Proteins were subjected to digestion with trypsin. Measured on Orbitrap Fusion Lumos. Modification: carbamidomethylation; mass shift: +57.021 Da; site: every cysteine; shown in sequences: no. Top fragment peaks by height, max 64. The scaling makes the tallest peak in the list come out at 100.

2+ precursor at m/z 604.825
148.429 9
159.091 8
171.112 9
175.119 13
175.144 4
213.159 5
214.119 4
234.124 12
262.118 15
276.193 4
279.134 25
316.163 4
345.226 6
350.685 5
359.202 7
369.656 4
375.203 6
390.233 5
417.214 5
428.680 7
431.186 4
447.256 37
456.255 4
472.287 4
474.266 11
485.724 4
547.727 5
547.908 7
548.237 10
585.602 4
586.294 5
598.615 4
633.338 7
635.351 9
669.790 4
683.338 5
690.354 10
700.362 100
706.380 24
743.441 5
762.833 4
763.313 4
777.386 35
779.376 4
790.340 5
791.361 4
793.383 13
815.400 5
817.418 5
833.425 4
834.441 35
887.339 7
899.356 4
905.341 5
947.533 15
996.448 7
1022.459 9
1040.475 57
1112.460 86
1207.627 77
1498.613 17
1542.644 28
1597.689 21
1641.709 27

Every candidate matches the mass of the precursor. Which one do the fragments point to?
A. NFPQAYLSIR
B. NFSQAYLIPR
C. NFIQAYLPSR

Answer: C, NFIQAYLPSR.

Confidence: firm, 99%
Fragment assignments:
175.119	y(1)
359.202	y(3)
472.287	y(4)
635.351	y(5)
706.380	y(6)
834.441	y(7)
947.533	y(8)
474.266	y(8)^2
262.118	b(2)
375.203	b(3)
817.418	y(7)-NH3
833.425	b(7)-NH3
234.124	a(2)